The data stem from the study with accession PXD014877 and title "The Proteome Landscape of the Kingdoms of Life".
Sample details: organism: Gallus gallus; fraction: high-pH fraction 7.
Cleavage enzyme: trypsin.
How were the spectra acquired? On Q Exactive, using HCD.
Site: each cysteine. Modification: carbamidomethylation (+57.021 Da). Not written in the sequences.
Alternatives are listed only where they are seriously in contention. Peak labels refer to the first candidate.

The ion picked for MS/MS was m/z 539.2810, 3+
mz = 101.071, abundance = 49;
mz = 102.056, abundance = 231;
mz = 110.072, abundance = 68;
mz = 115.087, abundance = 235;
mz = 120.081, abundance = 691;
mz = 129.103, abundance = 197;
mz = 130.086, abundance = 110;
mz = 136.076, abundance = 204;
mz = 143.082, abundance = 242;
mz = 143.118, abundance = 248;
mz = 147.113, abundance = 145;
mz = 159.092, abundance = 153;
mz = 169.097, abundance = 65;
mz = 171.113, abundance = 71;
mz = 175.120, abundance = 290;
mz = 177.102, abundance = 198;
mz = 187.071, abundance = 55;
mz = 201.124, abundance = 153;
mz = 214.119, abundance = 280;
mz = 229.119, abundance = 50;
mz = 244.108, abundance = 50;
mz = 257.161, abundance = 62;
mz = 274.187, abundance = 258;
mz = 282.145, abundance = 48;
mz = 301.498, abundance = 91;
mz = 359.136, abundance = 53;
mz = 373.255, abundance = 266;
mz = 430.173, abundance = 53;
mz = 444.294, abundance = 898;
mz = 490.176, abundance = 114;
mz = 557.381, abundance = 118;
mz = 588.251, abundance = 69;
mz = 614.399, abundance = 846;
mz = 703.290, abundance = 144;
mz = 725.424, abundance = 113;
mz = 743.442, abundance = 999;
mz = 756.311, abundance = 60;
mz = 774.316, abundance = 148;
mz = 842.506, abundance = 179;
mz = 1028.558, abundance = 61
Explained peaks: 102.06 imm(E); 115.09 a2; 143.08 b2; 143.12 int AV-CO; 159.09 imm(W); 171.11 int AV; 175.12 y1; 187.07 int DA; 201.12 int VE-CO; 214.12 b3; 229.12 int VE; 244.11 int GW; 257.16 y2-NH3; 274.19 y2; 359.14 int GWD; 373.26 y3; 430.17 int GWDA; 444.29 y4; 490.18 int MGWD; 557.38 y5; 588.25 b6; 614.40 y6; 703.29 b7; 725.42 y7-H2O; 743.44 y7; 756.31 b8-H2O; 774.32 b8; 842.51 y8; 1028.56 y10
Likeliest peptide: AAAMGWDAVEGIAVVR
Match confidence: 99%
Lower-ranked matches: none found
Calculated monoisotopic mass: 1614.8188 Da | Explained intensity: 78% | Bond coverage: 12 of 15 | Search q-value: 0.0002 | Protein: RNA N(6)-adenosine-methyltransferase METTL16 (METTL16, Q5ZIA0) | Protein positions: 328-343 | Species: Gallus gallus | Observed mass: 1614.821 Da